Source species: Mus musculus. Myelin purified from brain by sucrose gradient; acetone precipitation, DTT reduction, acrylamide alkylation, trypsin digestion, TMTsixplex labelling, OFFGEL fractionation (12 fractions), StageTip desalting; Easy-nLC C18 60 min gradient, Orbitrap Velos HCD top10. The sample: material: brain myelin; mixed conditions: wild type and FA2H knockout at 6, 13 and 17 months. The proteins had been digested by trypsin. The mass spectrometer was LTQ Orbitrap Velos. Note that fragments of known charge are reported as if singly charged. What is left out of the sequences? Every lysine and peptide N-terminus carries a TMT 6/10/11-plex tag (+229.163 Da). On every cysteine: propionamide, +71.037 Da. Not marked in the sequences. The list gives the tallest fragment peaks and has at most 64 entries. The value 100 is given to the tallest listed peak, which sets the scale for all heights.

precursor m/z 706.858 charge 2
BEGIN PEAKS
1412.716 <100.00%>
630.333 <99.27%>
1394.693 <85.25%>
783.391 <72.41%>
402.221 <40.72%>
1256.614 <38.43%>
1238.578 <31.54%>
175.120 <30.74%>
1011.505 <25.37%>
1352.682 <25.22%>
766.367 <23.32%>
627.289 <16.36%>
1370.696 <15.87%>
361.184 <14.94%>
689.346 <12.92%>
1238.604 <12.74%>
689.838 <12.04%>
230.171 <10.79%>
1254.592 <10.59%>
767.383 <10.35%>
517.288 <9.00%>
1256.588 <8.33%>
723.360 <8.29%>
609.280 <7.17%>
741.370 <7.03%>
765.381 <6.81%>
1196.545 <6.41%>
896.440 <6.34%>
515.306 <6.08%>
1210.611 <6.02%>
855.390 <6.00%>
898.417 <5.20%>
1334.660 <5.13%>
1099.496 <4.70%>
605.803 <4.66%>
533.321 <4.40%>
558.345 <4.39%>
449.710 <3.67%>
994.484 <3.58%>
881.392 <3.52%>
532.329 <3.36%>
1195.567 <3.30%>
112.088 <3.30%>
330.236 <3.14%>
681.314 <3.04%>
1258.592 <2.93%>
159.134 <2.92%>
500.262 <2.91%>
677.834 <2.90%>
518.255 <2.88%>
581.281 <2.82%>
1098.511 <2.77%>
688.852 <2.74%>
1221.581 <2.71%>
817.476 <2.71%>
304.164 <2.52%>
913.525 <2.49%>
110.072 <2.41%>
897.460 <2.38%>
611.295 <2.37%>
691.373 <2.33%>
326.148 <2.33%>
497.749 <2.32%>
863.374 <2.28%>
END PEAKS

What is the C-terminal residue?
Arginine [R].

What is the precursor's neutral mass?
Subtract 1.00728 from the m/z and multiply the result by 2: 1411.701 Da.

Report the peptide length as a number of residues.
A total of 10 residues.

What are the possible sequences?
GDIN[Deamidated]HERGER (0.99)

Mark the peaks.
immonium H: 110.072
immonium R-NH3: 112.088
y1: 175.120
cleaved tag: 230.171
y2: 304.164
y3: 361.184
b2: 402.221
y7^2+: 449.710
y4-NH3: 500.262
b3: 515.306
y4: 517.288
b7-NH3^2+: 518.255
b9-NH3^2+: 611.295
b4: 630.333
y6-H2O: 765.381
y6-NH3: 766.367
y6: 783.391
y7-NH3: 881.392
b6: 896.440
y7: 898.417
y8-NH3: 994.484
y8: 1011.505
a9: 1210.611
b9-NH3: 1221.581
b9: 1238.604
parent: 1412.716

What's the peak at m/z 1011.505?
mz=1011.505; ion=y8; description=the last 8 residues (INHERGER), charge 1+